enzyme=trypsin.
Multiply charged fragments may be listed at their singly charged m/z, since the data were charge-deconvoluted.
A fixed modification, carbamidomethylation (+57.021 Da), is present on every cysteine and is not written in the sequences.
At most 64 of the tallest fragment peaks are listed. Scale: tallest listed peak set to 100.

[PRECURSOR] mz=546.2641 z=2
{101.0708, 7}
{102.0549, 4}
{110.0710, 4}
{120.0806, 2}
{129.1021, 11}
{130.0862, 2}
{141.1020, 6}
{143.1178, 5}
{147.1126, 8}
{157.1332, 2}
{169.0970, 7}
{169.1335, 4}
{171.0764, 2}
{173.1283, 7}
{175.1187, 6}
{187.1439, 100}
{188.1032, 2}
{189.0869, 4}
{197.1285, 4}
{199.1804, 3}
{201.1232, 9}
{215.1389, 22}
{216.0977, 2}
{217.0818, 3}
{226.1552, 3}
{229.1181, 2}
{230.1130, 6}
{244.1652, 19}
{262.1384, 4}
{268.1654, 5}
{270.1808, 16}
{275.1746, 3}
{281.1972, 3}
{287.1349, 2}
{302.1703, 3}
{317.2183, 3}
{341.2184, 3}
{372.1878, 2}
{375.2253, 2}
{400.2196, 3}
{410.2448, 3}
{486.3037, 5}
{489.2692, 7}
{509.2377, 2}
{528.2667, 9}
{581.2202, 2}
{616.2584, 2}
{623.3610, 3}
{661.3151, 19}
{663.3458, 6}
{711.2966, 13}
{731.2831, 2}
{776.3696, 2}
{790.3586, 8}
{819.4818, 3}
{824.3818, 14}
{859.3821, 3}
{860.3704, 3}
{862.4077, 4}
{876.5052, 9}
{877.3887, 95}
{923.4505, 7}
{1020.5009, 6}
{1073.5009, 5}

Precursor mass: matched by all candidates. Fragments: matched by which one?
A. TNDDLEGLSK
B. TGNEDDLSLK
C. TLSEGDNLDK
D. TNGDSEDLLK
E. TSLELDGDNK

Candidate C.

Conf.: almost certain, 99%
Ions assigned:
| m/z | ion |
|---|---|
| 187.1439 | a(2) |
| 877.3887 | y(8) |
| 215.1389 | b(2) |
| 661.3151 | y(6) |
| 129.1021 | y(1)-H2O |
| 201.1232 | LS internal |
| 790.3586 | y(7) |
| 147.1126 | y(1) |
| 489.2692 | y(4) |
| 173.1283 | LS-CO internal |
| 197.1285 | b(2)-H2O |
| 262.1384 | y(2) |
| 189.0869 | SE-CO internal |
| 102.0549 | imm(E) |
| 217.0818 | SE internal |
| 302.1703 | b(3) |
| 860.3704 | y(8)-NH3 |
| 859.3821 | y(8)-H2O |
| 375.2253 | y(3) |
| 229.1181 | LD internal |
| 130.0862 | y(1)-NH3 |